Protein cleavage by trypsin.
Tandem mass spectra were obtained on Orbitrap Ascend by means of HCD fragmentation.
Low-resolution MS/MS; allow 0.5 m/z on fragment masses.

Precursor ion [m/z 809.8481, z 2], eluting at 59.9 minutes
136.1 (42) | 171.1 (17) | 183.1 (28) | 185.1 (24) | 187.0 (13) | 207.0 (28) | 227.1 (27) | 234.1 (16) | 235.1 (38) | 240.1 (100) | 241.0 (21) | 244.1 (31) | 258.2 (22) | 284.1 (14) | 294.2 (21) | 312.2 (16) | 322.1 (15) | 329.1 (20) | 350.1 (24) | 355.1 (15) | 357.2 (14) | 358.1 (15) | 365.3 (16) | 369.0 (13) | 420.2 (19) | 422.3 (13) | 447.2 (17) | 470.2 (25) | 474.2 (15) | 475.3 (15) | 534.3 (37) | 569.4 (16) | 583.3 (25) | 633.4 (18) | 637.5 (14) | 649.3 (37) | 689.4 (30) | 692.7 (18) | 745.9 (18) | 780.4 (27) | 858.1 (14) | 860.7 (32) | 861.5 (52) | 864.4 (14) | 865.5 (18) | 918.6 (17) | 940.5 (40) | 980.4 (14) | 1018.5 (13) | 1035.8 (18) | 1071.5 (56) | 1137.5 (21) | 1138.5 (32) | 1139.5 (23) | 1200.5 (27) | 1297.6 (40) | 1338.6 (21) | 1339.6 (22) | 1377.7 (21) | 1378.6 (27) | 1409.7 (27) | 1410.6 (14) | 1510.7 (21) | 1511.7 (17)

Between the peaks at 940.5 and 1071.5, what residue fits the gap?
Delta = 131.0; match: methionine (M) (residue mass 131.0).

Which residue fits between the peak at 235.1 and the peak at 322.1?
The gap comes to 87.0. The residue that fits is serine (S), residue mass 87.0.

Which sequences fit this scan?
YASPEMC[+57.0215]FVFSDR[+10.0083]
Probability: 0.99

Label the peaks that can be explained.
y8 = 1071.5, y10 = 1297.6, y7 = 940.5, b2 = 235.1, y10(2+) = 649.3, y4 = 534.3, a2 = 207.0, y9 = 1200.5, y6 = 780.4, y1 = 185.1, a3 = 294.2, y11(2+) = 692.7, y5 = 633.4, b3 = 322.1